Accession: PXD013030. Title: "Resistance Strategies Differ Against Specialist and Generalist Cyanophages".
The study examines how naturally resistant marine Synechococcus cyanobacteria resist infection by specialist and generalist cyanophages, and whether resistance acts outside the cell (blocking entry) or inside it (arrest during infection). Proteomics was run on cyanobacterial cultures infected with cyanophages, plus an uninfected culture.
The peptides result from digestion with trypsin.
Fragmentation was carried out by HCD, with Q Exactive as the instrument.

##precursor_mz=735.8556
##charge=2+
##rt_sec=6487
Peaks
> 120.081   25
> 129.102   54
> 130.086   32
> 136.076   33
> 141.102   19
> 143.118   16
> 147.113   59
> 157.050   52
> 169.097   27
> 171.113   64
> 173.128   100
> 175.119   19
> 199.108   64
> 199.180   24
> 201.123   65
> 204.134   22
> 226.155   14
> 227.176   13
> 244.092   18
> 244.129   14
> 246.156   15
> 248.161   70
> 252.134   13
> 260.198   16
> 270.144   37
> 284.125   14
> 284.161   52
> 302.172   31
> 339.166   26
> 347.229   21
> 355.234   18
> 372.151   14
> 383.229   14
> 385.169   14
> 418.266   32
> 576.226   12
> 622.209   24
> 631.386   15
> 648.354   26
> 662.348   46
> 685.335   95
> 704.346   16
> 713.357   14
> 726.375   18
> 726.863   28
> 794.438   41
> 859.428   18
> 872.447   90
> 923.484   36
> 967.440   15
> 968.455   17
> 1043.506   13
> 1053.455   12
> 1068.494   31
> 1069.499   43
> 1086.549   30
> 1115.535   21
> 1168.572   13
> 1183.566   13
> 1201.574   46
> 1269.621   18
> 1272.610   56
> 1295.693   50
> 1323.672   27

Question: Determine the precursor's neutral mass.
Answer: The value is 1469.697 Da, the product of (m/z − 1.00728) and 2.

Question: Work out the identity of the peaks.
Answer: 147.113 is y1; 248.161 is y2; 347.229 is y3; 418.266 is y4; 794.438 is y7; 923.484 is y8; 1086.549 is y9; 1201.574 is y10; 1272.610 is y11; 685.335 is y12^2+; 199.108 is b2; 270.144 is b3; 385.169 is b4; 1053.455 is b9; 129.102 is y1-18; 130.086 is y1-17; 1183.566 is y10-18; 252.134 is b3-18; 171.113 is a2; 141.102 is internal PA-28; 169.097 is internal PA; 173.128 is internal VT-28; 201.123 is internal VT; 284.125 is internal PAS(+27.99); 576.226 is internal PAS(+27.99)YE; 136.076 is imm(Y)

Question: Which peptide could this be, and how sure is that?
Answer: TPAS(+27.99)YEYNVAVTK - fairly high

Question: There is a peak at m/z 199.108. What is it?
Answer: Ion b2 is the peak at m/z 199.108: the first 2 residues (TP), charge 1+.